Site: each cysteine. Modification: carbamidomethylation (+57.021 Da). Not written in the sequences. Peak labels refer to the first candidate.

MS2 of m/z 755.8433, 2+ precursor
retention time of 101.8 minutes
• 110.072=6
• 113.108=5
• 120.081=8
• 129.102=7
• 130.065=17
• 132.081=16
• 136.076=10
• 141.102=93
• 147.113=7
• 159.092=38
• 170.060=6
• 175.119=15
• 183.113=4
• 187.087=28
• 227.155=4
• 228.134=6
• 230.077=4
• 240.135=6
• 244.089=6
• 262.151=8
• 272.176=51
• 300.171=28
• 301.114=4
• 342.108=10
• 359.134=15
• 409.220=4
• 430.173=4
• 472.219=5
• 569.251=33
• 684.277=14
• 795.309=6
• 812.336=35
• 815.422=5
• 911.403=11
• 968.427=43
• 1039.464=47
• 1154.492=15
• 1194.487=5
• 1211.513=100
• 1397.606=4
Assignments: 1211.51 = y11, 272.18 = a2, 1039.46 = y9, 968.43 = y8, 159.09 = imm. W, 812.34 = y6, 569.25 = y4, 300.17 = b2, 175.12 = y1, 359.13 = int(WGD), 1154.49 = y10, 684.28 = y5, 911.40 = y7, 120.08 = imm. F, 262.15 = y2, 795.31 = y6-NH3, 228.13 = int(VQ), 1194.49 = y11-NH3, 472.22 = b4, 409.22 = y3, 301.11 = int(GDAG), 430.17 = int(WGDA)
Possible identities:
1. LWGDAGVQDCFSR | very strong, 99%
PTMs: only the fixed ones; Molecular formula: C65H95N19O21S; Theoretical neutral mass: 1509.6671 Da; Precursor error: +3.3 ppm; Taxon: Caenorhabditis elegans; Observed mass: 1509.672 Da

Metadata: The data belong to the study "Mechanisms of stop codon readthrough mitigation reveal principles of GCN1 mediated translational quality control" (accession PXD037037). Organisms in this study: Caenorhabditis elegans and Homo sapiens. Protease used: trypsin. Tandem mass spectra were obtained on Q Exactive HF by means of HCD fragmentation.